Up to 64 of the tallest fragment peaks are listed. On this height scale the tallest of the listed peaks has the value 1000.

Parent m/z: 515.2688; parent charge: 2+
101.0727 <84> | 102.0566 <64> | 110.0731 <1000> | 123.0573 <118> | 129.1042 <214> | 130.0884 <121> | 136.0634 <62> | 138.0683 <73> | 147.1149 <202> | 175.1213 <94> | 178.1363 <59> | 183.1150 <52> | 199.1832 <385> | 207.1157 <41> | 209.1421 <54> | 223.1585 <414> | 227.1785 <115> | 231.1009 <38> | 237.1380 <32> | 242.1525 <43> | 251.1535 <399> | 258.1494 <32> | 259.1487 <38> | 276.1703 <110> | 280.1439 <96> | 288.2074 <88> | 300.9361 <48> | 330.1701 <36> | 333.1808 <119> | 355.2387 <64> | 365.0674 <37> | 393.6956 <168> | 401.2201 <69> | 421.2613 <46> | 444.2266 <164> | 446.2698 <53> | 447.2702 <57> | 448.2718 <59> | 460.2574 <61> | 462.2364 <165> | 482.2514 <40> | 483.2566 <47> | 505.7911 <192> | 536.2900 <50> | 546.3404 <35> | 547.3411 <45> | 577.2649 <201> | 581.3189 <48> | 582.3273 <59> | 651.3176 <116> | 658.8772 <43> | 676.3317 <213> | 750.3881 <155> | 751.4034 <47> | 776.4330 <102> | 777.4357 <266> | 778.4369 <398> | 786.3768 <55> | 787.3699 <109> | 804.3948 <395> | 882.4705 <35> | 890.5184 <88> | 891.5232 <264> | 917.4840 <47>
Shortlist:
1. AAHVDDFVR	99%
PTMs: none
Molecular formula: C45H68N14O14
Calculated mass: 1028.5039 Da
Precursor mass error: +18.5 ppm
Bond coverage: 6 of 8
Neutral mass: 1028.523 Da
Identified fragments:
101.0727 <84> (unassigned) | 102.0566 <64> (unassigned) | 110.0731 <1000> (immonium H) | 123.0573 <118> (unassigned) | 129.1042 <214> (unassigned) | 130.0884 <121> (unassigned) | 136.0634 <62> (unassigned) | 138.0683 <73> (unassigned) | 147.1149 <202> (unassigned) | 175.1213 <94> (y1) | 178.1363 <59> (unassigned) | 183.1150 <52> (unassigned) | 199.1832 <385> (unassigned) | 207.1157 <41> (unassigned) | 209.1421 <54> (unassigned) | 223.1585 <414> (unassigned) | 227.1785 <115> (unassigned) | 231.1009 <38> (unassigned) | 237.1380 <32> (unassigned) | 242.1525 <43> (unassigned) | 251.1535 <399> (unassigned) | 258.1494 <32> (unassigned) | 259.1487 <38> (unassigned) | 276.1703 <110> (unassigned) | 280.1439 <96> (b3) | 288.2074 <88> (unassigned) | 300.9361 <48> (unassigned) | 330.1701 <36> (unassigned) | 333.1808 <119> (unassigned) | 355.2387 <64> (unassigned) | 365.0674 <37> (unassigned) | 393.6956 <168> (unassigned) | 401.2201 <69> (unassigned) | 421.2613 <46> (y3) | 444.2266 <164> (y7^2) | 446.2698 <53> (unassigned) | 447.2702 <57> (unassigned) | 448.2718 <59> (unassigned) | 460.2574 <61> (unassigned) | 462.2364 <165> (unassigned) | 482.2514 <40> (unassigned) | 483.2566 <47> (unassigned) | 505.7911 <192> (unassigned) | 536.2900 <50> (y4) | 546.3404 <35> (unassigned) | 547.3411 <45> (unassigned) | 577.2649 <201> (unassigned) | 581.3189 <48> (unassigned) | 582.3273 <59> (unassigned) | 651.3176 <116> (y5) | 658.8772 <43> (unassigned) | 676.3317 <213> (unassigned) | 750.3881 <155> (y6) | 751.4034 <47> (unassigned) | 776.4330 <102> (unassigned) | 777.4357 <266> (unassigned) | 778.4369 <398> (unassigned) | 786.3768 <55> (unassigned) | 787.3699 <109> (unassigned) | 804.3948 <395> (unassigned) | 882.4705 <35> (unassigned) | 890.5184 <88> (unassigned) | 891.5232 <264> (unassigned) | 917.4840 <47> (unassigned)
Probably co-isolated: IIQVDGETR [z=2] - 227.1785 b2; 276.1703 y2; 355.2387 b3; 462.2364 y4; 577.2649 y5; 676.3317 y6; 804.3948 y7; 917.4840 y8

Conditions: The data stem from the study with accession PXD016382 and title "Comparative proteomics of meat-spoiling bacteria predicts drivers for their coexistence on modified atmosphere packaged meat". Sample details: material: bacterial cells; medium: meat simulation medium; time: exponential growth phase. The digestion used trypsin. Setup: Q Exactive HF-X, HCD.